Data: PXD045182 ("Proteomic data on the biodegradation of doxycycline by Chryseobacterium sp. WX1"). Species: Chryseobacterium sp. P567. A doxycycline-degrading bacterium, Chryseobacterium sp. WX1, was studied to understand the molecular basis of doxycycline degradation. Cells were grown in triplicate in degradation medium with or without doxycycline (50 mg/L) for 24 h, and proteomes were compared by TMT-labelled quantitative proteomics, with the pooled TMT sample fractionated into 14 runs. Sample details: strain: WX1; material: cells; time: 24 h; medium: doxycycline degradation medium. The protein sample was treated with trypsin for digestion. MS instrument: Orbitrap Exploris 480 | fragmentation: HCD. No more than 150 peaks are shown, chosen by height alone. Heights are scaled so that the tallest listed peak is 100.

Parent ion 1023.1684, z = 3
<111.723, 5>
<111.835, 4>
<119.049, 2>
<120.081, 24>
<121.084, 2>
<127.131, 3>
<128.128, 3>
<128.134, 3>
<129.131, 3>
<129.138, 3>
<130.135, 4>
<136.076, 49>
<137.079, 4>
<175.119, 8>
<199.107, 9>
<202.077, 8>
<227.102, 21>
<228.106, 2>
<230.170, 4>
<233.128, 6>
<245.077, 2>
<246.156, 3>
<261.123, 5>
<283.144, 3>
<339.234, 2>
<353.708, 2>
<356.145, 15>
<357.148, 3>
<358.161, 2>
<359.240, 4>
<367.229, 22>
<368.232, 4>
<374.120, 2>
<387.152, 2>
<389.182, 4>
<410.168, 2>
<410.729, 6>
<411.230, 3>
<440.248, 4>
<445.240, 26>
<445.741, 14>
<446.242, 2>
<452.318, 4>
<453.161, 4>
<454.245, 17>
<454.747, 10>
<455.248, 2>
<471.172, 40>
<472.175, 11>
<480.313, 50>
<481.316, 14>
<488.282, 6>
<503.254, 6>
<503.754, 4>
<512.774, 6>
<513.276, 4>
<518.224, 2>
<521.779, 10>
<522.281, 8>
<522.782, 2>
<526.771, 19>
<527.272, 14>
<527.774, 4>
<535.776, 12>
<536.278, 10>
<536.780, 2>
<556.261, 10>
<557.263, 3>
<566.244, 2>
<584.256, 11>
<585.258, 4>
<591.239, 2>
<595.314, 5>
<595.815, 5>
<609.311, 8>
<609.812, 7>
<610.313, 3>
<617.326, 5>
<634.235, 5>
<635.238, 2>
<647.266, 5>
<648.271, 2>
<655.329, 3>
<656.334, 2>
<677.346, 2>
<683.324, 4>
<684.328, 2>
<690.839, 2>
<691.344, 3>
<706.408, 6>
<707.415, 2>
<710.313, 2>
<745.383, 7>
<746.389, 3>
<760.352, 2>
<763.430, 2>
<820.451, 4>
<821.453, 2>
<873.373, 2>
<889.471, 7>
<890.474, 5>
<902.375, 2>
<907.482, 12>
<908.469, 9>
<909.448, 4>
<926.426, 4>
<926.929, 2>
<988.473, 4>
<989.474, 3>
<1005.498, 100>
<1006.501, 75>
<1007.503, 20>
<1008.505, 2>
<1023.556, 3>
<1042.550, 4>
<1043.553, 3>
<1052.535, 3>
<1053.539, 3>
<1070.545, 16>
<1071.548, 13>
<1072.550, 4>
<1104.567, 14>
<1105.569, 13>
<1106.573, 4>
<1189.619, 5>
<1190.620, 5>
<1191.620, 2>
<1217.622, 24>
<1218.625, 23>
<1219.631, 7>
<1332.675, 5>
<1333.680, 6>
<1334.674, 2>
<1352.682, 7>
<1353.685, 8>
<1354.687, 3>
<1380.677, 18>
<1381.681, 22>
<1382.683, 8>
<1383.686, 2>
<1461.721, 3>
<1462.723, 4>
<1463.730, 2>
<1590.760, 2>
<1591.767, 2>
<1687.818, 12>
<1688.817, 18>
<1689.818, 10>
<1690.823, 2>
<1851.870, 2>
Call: (tmt)-HIPEGGSYFYPEEDLVPYQEEIAR
Posterior probability: 0.99
Alternatives: none
Elemental formula: C138[13C]4H204N31[15N]O44
Calculated monoisotopic mass: 3066.4814 Da
Precursor mass error: +0.7 ppm
Intensity explained: 89%
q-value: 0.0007
Protein: Erythromycin biosynthesis protein CIII-like C-terminal domain-containing protein (EU348_06900, A0A411DKM4)
Annotation:
imm. F	120.08
imm. F+i	121.08
reporter ion	127.13
reporter ion	128.13
reporter ion	128.13
reporter ion	129.13
reporter ion	129.14
reporter ion	130.14
imm. Y	136.08
imm. Y+i	137.08
y1	175.12
internal PE-CO	199.11
internal PE	227.10
internal PE+i	228.11
whole tag	230.17
internal YP-CO	233.13
internal ED	245.08
y2	246.16
internal YP	261.12
a1	339.23
b4^2	353.71
internal PEE	356.15
internal PEE+i	357.15
internal EDL	358.16
y3	359.24
b1	367.23
b1+i	368.23
internal EED	374.12
internal QEE	387.15
internal PYQ	389.18
b6^2	410.73
b6^2+i	411.23
b7-H2O^2	445.24
b7-H2O^2+i	445.74
b7-H2O^2+2i	446.24
a2	452.32
b7^2	454.25
b7^2+i	454.75
b7^2+2i	455.25
internal PEED	471.17
internal PEED+i	472.18
b2	480.31
b2+i	481.32
y4	488.28
y8^2	503.25
y8^2+i	503.75
internal PYQE	518.22
b8-H2O^2	526.77
b8-H2O^2+i	527.27
b8-H2O^2+2i	527.77
b8^2	535.78
b8^2+i	536.28
b8^2+2i	536.78
internal PEEDL	584.26
internal PEEDL+i	585.26
internal PEGGSY	591.24
b9^2	609.31
b9^2+i	609.81
b9^2+2i	610.31
y5	617.33
internal PYQEE	647.27
internal PYQEE+i	648.27
internal PEEDLV	683.32
internal PEEDLV+i	684.33
b10^2	690.84
b10^2+i	691.34
b4	706.41
b4+i	707.42
y6	745.38
y6+i	746.39
internal PYQEEI	760.35
b5	763.43
b6	820.45
b6+i	821.45
b7-H2O	889.47
b7-H2O+i	890.47
b7	907.48
y8-NH3	988.47
y8-NH3+i	989.47
y8	1005.50
y8+i	1006.50
y8+2i	1007.50
y8+3i	1008.51
a8	1042.55
a8+i	1043.55
b8-H2O	1052.54
b8-H2O+i	1053.54
b8	1070.55
b8+i	1071.55
b8+2i	1072.55
y9	1104.57
y9+i	1105.57
y9+2i	1106.57
a9	1189.62
a9+i	1190.62
a9+2i	1191.62
b9	1217.62
b9+i	1218.63
b9+2i	1219.63
y11	1332.68
y11+i	1333.68
y11+2i	1334.67
a10	1352.68
a10+i	1353.69
a10+2i	1354.69
b10	1380.68
b10+i	1381.68
b10+2i	1382.68
b10+3i	1383.69
y12	1461.72
y12+i	1462.72
y12+2i	1463.73
y13	1590.76
y13+i	1591.77
y14	1687.82
y14+i	1688.82
y14+2i	1689.82
y14+3i	1690.82